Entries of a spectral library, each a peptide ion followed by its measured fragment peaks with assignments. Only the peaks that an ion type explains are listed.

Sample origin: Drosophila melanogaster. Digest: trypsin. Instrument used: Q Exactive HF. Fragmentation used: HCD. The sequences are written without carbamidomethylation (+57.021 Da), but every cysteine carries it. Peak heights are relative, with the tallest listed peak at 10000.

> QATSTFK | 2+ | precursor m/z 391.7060
60.045 [825] (S immonium)
74.061 [3649] (T immonium)
84.045 [1866] (Q-NH3 immonium)
84.082 [5226] (K-NH3 immonium)
101.071 [876] (a_1)
101.108 [407] (K immonium)
120.081 [2728] (F immonium)
129.103 [6368] (y_1-H2O)
130.087 [5330] (y_1-NH3)
147.113 [10000] (y_1)
172.109 [441] (a_2)
182.093 [859] (b_2-H2O)
183.077 [870] (b_2-NH3)
284.124 [320] (b_3-NH3)
294.183 [1940] (y_2)
382.700 [3457] (p-H2O++)
395.234 [1027] (y_3)
482.263 [1639] (y_4)
583.316 [923] (y_5)
Match confidence: near certain, 99%